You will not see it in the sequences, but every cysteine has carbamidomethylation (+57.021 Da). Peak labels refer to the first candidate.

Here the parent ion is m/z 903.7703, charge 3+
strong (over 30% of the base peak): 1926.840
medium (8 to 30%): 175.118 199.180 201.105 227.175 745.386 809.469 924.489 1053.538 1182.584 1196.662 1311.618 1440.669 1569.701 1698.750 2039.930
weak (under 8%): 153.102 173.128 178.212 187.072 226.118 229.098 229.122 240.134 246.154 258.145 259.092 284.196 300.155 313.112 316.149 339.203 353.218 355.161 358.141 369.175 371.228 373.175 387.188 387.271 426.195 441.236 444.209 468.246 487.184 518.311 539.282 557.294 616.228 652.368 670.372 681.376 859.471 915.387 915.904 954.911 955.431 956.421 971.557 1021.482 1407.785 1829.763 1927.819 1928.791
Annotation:
ion	m/z
y1+	175.118
y3+	387.271
y4+	518.311
y5+	681.376
y6+	809.469
y7+	924.489
y8+	1053.538
y9+	1182.584
y10+	1311.618
y11+	1440.669
y12+	1569.701
y13+	1698.750
y14+	1829.763
y14++	915.387
y15+	1926.840
y16+	2039.930
b2+	227.175
b3+	284.196
b4+	371.228
b7+	670.372
y15-H2O++	954.911
b4-H2O+	353.218
b7-H2O+	652.368
a2+	199.180
int(DA)	187.072
int(PM-CO)	201.105
int(PM)	229.098
int(LGS-H2O)	240.134
int(LGS)	258.145
int(EE)	259.092
int(LDA)	300.155
int(SLD)	316.149
int(PME)	358.141
int(SLDA)	387.188
int(PMEE)	487.184
int(PMEEE)	616.228
Proposed peptide: ILGSLDALPMEEEEEEDKYMLVR [99%]
PTMs: none
Mass error: -1.3 ppm
Share of listed intensity explained: 73%
Cleavages seen: 18 of 22
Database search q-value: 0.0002

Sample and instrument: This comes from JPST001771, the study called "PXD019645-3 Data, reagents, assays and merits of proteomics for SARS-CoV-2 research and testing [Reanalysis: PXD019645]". Experimental condition: material: cells. For digestion, trypsin was used. Acquired on Orbitrap Fusion Lumos.